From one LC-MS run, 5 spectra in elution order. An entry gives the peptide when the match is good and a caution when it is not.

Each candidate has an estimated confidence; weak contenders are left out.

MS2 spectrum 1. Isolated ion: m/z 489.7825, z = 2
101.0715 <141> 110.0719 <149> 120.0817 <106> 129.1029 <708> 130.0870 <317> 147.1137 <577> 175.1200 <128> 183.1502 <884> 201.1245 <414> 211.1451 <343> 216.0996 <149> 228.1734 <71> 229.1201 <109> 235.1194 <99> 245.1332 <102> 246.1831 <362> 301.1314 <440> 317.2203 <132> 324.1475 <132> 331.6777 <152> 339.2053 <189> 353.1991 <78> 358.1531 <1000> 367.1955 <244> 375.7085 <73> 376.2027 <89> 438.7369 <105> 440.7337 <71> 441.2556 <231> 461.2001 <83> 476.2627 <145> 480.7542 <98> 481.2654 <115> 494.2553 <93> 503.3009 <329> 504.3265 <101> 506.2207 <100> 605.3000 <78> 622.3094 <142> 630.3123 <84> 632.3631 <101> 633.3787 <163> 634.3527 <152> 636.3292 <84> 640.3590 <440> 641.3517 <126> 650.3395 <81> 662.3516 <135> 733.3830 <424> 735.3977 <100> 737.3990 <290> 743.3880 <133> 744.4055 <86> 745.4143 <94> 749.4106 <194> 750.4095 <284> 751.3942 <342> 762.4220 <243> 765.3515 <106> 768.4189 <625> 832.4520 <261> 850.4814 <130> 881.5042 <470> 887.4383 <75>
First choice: PLQHWAVK [confident, 99%]
What each peak is:
101.0715 <141>(imm. Q) 110.0719 <149>(imm. H) 120.0817 <106>(?) 129.1029 <708>(y1-H2O) 130.0870 <317>(y1-NH3) 147.1137 <577>(y1) 175.1200 <128>(?) 183.1502 <884>(a2) 201.1245 <414>(?) 211.1451 <343>(b2) 216.0996 <149>(?) 228.1734 <71>(y2-H2O) 229.1201 <109>(?) 235.1194 <99>(?) 245.1332 <102>(?) 246.1831 <362>(y2) 301.1314 <440>(?) 317.2203 <132>(y3) 324.1475 <132>(int. HW) 331.6777 <152>(b5++) 339.2053 <189>(b3) 353.1991 <78>(?) 358.1531 <1000>(?) 367.1955 <244>(b6++) 375.7085 <73>(?) 376.2027 <89>(y6-NH3++) 438.7369 <105>(?) 440.7337 <71>(?) 441.2556 <231>(y7++) 461.2001 <83>(?) 476.2627 <145>(b4) 480.7542 <98>(?) 481.2654 <115>(parent-NH3++) 494.2553 <93>(int. HWAV) 503.3009 <329>(y4) 504.3265 <101>(?) 506.2207 <100>(?) 605.3000 <78>(?) 622.3094 <142>(?) 630.3123 <84>(?) 632.3631 <101>(?) 633.3787 <163>(?) 634.3527 <152>(a5) 636.3292 <84>(?) 640.3590 <440>(y5) 641.3517 <126>(?) 650.3395 <81>(?) 662.3516 <135>(b5) 733.3830 <424>(b6) 735.3977 <100>(?) 737.3990 <290>(?) 743.3880 <133>(?) 744.4055 <86>(?) 745.4143 <94>(?) 749.4106 <194>(?) 750.4095 <284>(?) 751.3942 <342>(y6-NH3) 762.4220 <243>(?) 765.3515 <106>(?) 768.4189 <625>(y6) 832.4520 <261>(b7) 850.4814 <130>(?) 881.5042 <470>(y7) 887.4383 <75>(?)

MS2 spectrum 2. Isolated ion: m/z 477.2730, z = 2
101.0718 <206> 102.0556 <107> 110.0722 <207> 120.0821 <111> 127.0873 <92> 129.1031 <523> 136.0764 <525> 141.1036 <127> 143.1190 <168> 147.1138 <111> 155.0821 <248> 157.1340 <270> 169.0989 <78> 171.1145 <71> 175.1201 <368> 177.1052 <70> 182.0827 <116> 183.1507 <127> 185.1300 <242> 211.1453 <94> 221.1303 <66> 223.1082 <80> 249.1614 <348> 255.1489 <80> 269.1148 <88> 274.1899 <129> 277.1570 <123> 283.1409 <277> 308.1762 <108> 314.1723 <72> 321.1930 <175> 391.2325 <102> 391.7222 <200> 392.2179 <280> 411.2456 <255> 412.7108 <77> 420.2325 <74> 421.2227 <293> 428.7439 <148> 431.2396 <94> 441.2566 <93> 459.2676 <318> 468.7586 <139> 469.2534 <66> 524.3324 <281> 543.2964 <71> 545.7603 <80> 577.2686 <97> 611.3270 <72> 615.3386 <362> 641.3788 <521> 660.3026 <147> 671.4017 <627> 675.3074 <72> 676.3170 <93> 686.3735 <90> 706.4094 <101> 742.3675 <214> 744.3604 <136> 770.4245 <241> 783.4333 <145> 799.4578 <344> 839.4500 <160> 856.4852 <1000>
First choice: PGQFLHVR [confident, 99%]
What each peak is:
101.0718 <206>(imm. Q) 102.0556 <107>(?) 110.0722 <207>(imm. H) 120.0821 <111>(imm. F) 127.0873 <92>(a2) 129.1031 <523>(?) 136.0764 <525>(?) 141.1036 <127>(?) 143.1190 <168>(?) 147.1138 <111>(?) 155.0821 <248>(b2) 157.1340 <270>(?) 169.0989 <78>(?) 171.1145 <71>(?) 175.1201 <368>(y1) 177.1052 <70>(?) 182.0827 <116>(?) 183.1507 <127>(?) 185.1300 <242>(?) 211.1453 <94>(?) 221.1303 <66>(?) 223.1082 <80>(?) 249.1614 <348>(?) 255.1489 <80>(a3) 269.1148 <88>(?) 274.1899 <129>(y2) 277.1570 <123>(?) 283.1409 <277>(b3) 308.1762 <108>(?) 314.1723 <72>(?) 321.1930 <175>(?) 391.2325 <102>(?) 391.7222 <200>(y6-NH3++) 392.2179 <280>(?) 411.2456 <255>(y3) 412.7108 <77>(?) 420.2325 <74>(y7-NH3++) 421.2227 <293>(?) 428.7439 <148>(y7++) 431.2396 <94>(?) 441.2566 <93>(?) 459.2676 <318>(?) 468.7586 <139>(parent-NH3++) 469.2534 <66>(?) 524.3324 <281>(y4) 543.2964 <71>(b5) 545.7603 <80>(?) 577.2686 <97>(?) 611.3270 <72>(?) 615.3386 <362>(?) 641.3788 <521>(?) 660.3026 <147>(?) 671.4017 <627>(y5) 675.3074 <72>(?) 676.3170 <93>(?) 686.3735 <90>(?) 706.4094 <101>(?) 742.3675 <214>(?) 744.3604 <136>(?) 770.4245 <241>(?) 783.4333 <145>(?) 799.4578 <344>(y6) 839.4500 <160>(y7-NH3) 856.4852 <1000>(y7)

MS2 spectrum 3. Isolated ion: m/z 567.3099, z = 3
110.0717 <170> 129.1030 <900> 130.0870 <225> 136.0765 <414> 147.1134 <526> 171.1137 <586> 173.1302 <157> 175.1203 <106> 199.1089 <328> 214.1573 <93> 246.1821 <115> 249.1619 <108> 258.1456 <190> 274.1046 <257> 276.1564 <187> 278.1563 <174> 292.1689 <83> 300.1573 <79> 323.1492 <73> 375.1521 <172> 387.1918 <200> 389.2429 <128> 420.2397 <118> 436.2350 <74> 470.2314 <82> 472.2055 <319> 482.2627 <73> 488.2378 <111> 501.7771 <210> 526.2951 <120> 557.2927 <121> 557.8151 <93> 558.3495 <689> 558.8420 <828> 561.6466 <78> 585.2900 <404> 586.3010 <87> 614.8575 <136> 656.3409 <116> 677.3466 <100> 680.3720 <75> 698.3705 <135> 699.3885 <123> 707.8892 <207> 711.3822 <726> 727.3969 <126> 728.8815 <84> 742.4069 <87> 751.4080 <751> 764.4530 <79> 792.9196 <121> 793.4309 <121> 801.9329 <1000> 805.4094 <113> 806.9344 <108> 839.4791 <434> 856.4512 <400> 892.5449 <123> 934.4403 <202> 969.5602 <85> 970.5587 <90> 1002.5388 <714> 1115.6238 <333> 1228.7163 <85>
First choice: PTSGEIIYKGQHLEK [confident, 99%]
What each peak is:
110.0717 <170>(imm. H) 129.1030 <900>(y1-H2O) 130.0870 <225>(y1-NH3) 136.0765 <414>(imm. Y) 147.1134 <526>(y1) 171.1137 <586>(a2) 173.1302 <157>(?) 175.1203 <106>(?) 199.1089 <328>(b2) 214.1573 <93>(?) 246.1821 <115>(?) 249.1619 <108>(?) 258.1456 <190>(a3) 274.1046 <257>(int. SGE) 276.1564 <187>(y2) 278.1563 <174>(?) 292.1689 <83>(int. YK) 300.1573 <79>(int. GEI) 323.1492 <73>(int. GQH) 375.1521 <172>(int. TSGE) 387.1918 <200>(int. SGEI) 389.2429 <128>(y3) 420.2397 <118>(y7++) 436.2350 <74>(int. GQHL) 470.2314 <82>(?) 472.2055 <319>(b5) 482.2627 <73>(?) 488.2378 <111>(?) 501.7771 <210>(y8++) 526.2951 <120>(y4) 557.2927 <121>(a6) 557.8151 <93>(?) 558.3495 <689>(?) 558.8420 <828>(?) 561.6466 <78>(?) 585.2900 <404>(b6) 586.3010 <87>(?) 614.8575 <136>(y10++) 656.3409 <116>(b12++) 677.3466 <100>(?) 680.3720 <75>(b7-H2O) 698.3705 <135>(b7) 699.3885 <123>(?) 707.8892 <207>(y12++) 711.3822 <726>(y6) 727.3969 <126>(?) 728.8815 <84>(?) 742.4069 <87>(y13-H2O++) 751.4080 <751>(y13++) 764.4530 <79>(?) 792.9196 <121>(y14-H2O++) 793.4309 <121>(?) 801.9329 <1000>(y14++) 805.4094 <113>(?) 806.9344 <108>(?) 839.4791 <434>(y7) 856.4512 <400>(?) 892.5449 <123>(?) 934.4403 <202>(?) 969.5602 <85>(?) 970.5587 <90>(?) 1002.5388 <714>(y8) 1115.6238 <333>(y9) 1228.7163 <85>(y10)

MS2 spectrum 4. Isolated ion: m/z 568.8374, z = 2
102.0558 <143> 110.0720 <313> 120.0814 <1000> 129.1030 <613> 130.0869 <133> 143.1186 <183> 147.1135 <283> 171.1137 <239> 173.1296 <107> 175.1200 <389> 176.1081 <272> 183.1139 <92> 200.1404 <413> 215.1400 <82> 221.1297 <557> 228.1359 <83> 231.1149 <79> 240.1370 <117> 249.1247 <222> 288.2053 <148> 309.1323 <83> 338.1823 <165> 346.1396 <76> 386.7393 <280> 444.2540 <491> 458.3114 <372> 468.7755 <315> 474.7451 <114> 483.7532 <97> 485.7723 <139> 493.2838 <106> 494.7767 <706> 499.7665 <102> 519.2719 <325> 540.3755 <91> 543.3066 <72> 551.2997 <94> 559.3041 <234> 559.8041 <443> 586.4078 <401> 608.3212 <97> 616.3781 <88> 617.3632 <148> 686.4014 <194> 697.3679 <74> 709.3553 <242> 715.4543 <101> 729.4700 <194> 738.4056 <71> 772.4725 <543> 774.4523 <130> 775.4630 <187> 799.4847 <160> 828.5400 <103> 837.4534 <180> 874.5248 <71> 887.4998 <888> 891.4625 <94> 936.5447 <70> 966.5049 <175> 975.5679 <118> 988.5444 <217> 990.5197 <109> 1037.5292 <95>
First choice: SLHIHFVGVK [leaning, 65%]
What each peak is:
102.0558 <143>(?) 110.0720 <313>(imm. H) 120.0814 <1000>(imm. F) 129.1030 <613>(y1-H2O) 130.0869 <133>(y1-NH3) 143.1186 <183>(?) 147.1135 <283>(y1) 171.1137 <239>(?) 173.1296 <107>(a2) 175.1200 <389>(?) 176.1081 <272>(?) 183.1139 <92>(b2-H2O) 200.1404 <413>(?) 215.1400 <82>(?) 221.1297 <557>(?) 228.1359 <83>(?) 231.1149 <79>(?) 240.1370 <117>(?) 249.1247 <222>(?) 288.2053 <148>(?) 309.1323 <83>(?) 338.1823 <165>(b3) 346.1396 <76>(?) 386.7393 <280>(?) 444.2540 <491>(?) 458.3114 <372>(?) 468.7755 <315>(y8++) 474.7451 <114>(?) 483.7532 <97>(?) 485.7723 <139>(?) 493.2838 <106>(?) 494.7767 <706>(?) 499.7665 <102>(?) 519.2719 <325>(?) 540.3755 <91>(?) 543.3066 <72>(?) 551.2997 <94>(?) 559.3041 <234>(?) 559.8041 <443>(?) 586.4078 <401>(?) 608.3212 <97>(?) 616.3781 <88>(?) 617.3632 <148>(?) 686.4014 <194>(y6) 697.3679 <74>(?) 709.3553 <242>(?) 715.4543 <101>(?) 729.4700 <194>(?) 738.4056 <71>(?) 772.4725 <543>(?) 774.4523 <130>(?) 775.4630 <187>(?) 799.4847 <160>(y7) 828.5400 <103>(?) 837.4534 <180>(?) 874.5248 <71>(?) 887.4998 <888>(?) 891.4625 <94>(?) 936.5447 <70>(y8) 966.5049 <175>(?) 975.5679 <118>(?) 988.5444 <217>(?) 990.5197 <109>(?) 1037.5292 <95>(?)

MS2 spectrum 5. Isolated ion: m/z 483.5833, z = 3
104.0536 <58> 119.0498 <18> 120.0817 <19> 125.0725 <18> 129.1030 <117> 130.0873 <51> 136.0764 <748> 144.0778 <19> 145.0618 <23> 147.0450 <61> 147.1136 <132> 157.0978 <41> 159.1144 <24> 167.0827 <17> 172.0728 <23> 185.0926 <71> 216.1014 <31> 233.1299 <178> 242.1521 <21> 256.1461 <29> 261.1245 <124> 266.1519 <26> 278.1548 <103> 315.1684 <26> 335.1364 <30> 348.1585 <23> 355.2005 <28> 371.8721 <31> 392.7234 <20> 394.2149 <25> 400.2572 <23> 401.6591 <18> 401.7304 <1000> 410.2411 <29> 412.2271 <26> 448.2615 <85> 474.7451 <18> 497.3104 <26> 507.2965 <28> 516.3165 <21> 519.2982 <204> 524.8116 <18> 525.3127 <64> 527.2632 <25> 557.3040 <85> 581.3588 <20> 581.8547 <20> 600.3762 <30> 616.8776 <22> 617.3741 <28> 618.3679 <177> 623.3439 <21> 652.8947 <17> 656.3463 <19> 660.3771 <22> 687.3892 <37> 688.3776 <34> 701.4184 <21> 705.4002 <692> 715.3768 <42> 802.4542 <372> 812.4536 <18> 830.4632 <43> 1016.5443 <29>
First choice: NGYPWETPKLDK at M+1 [confident, 98%]
What each peak is:
104.0536 <58>(?) 119.0498 <18>(?) 120.0817 <19>(?) 125.0725 <18>(?) 129.1030 <117>(y1-H2O) 130.0873 <51>(y1-NH3) 136.0764 <748>(imm. Y) 144.0778 <19>(a2) 145.0618 <23>(?) 147.0450 <61>(?) 147.1136 <132>(y1) 157.0978 <41>(?) 159.1144 <24>(?) 167.0827 <17>(?) 172.0728 <23>(b2) 185.0926 <71>(?) 216.1014 <31>(?) 233.1299 <178>(?) 242.1521 <21>(?) 256.1461 <29>(?) 261.1245 <124>(?) 266.1519 <26>(?) 278.1548 <103>(?) 315.1684 <26>(?) 335.1364 <30>(b3) 348.1585 <23>(?) 355.2005 <28>(?) 371.8721 <31>(y9+++) 392.7234 <20>(?) 394.2149 <25>(?) 400.2572 <23>(?) 401.6591 <18>(?) 401.7304 <1000>(?) 410.2411 <29>(?) 412.2271 <26>(?) 448.2615 <85>(?) 474.7451 <18>(?) 497.3104 <26>(?) 507.2965 <28>(?) 516.3165 <21>(?) 519.2982 <204>(?) 524.8116 <18>(?) 525.3127 <64>(?) 527.2632 <25>(?) 557.3040 <85>(y9++) 581.3588 <20>(?) 581.8547 <20>(?) 600.3762 <30>(y5) 616.8776 <22>(?) 617.3741 <28>(?) 618.3679 <177>(?) 623.3439 <21>(?) 652.8947 <17>(?) 656.3463 <19>(?) 660.3771 <22>(?) 687.3892 <37>(?) 688.3776 <34>(?) 701.4184 <21>(y6) 705.4002 <692>(?) 715.3768 <42>(?) 802.4542 <372>(?) 812.4536 <18>(y7-H2O) 830.4632 <43>(y7) 1016.5443 <29>(y8)

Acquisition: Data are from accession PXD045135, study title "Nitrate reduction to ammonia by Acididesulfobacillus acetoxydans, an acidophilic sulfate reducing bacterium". The sample was sourced from Acididesulfobacillus acetoxydans. The sample: strain: DSM 29876; material: cells; medium: anoxic basal medium with glycerol and yeast extract; time: mid-exponential phase; treatment: nitrate as electron acceptor (20 mM nitrate). Proteolysis was carried out with trypsin. How were the spectra acquired? On Orbitrap Exploris 480, using HCD.